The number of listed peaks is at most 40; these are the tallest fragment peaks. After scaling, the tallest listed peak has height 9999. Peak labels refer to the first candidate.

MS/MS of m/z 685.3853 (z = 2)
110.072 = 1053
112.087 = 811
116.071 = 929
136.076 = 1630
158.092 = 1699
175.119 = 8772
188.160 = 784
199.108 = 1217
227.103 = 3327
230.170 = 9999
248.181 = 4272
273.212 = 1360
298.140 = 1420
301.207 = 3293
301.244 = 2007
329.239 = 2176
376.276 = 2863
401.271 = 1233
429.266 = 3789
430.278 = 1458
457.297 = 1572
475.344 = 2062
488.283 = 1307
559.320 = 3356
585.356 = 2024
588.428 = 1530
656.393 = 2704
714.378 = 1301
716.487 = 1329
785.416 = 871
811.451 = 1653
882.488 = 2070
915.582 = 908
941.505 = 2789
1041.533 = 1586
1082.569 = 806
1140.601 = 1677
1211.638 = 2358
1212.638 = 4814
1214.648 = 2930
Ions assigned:
imm R-17	112.087
y1-17	158.092
y1	175.119
whole tag	230.170
a1	273.212
b1	301.207
a2	401.271
b2	429.266
y4	430.278
y5	559.320
b6	811.451
y9	941.505
b9	1082.569
Best match: (tmt)-AQPVADEAAIR - very likely, 95%
Explained intensity: 44%
Cleavages seen: 6 of 10
From protein: Chaperonin GroEL 2 (groEL2, Q5N3T6)
Position in protein: 134-144
Neutral mass: 1368.756 Da
Residues whose order the peaks leave open: P3-D6
Apparently also in the isolation window: (tmt)-VQQAPEIAER, charge 2, m/z 685.39; its peaks: b2 457.297, y4 488.283, b3 585.356, b4 656.393, y6 714.378, y7 785.416, b6 882.488, y9 1041.533

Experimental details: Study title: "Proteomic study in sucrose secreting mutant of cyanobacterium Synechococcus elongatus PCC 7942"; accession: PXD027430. The sample analysed here came from Synechococcus elongatus PCC 7942 = FACHB-805. Sample details: strain: PCC 7942. Proteolysis was carried out with trypsin. The mass spectrometer was Q Exactive HF.